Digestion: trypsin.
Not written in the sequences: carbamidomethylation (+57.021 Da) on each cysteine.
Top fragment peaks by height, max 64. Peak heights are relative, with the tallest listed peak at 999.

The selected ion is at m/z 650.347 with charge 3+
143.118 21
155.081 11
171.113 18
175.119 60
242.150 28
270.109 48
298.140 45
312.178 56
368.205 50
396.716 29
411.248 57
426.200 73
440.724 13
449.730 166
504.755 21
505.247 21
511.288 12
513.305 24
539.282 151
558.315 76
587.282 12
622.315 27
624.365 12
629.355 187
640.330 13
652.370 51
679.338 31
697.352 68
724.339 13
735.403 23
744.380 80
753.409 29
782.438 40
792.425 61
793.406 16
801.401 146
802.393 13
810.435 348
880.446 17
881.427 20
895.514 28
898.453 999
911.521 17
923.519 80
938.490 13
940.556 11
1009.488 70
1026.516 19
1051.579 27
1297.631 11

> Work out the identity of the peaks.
{"175.119": "y1+", "312.178": "y2+", "411.248": "y3+", "558.315": "y4+", "629.355": "y5+", "744.380": "y6+", "801.401": "y7+", "898.453": "y8+", "449.730": "y8++", "1026.516": "y9+", "539.282": "b5+", "652.370": "b6+", "753.409": "b7+", "810.435": "b8+", "923.519": "b9+", "1051.579": "b10+", "880.446": "y8-H2O+", "881.427": "y8-NH3+", "440.724": "y8-H2O++", "1009.488": "y9-NH3+", "504.755": "y9-H2O++", "505.247": "y9-NH3++", "640.330": "y12-H2O++", "735.403": "b7-H2O+", "792.425": "b8-H2O+", "793.406": "b8-NH3+", "511.288": "a5+", "782.438": "a8+", "143.118": "int. GL-CO", "155.081": "int. PG", "171.113": "int. GL", "242.150": "int. QI", "270.109": "int. PGD", "298.140": "int. PAE", "426.200": "int. PAEQ", "587.282": "int. PGDAFV"}

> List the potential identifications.
* IPAEQITGLQPGDAFVHR 98%

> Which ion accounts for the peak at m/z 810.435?
Peak m/z 810.435 -> b8+: the first 8 residues (IPAEQITG), charge 1+.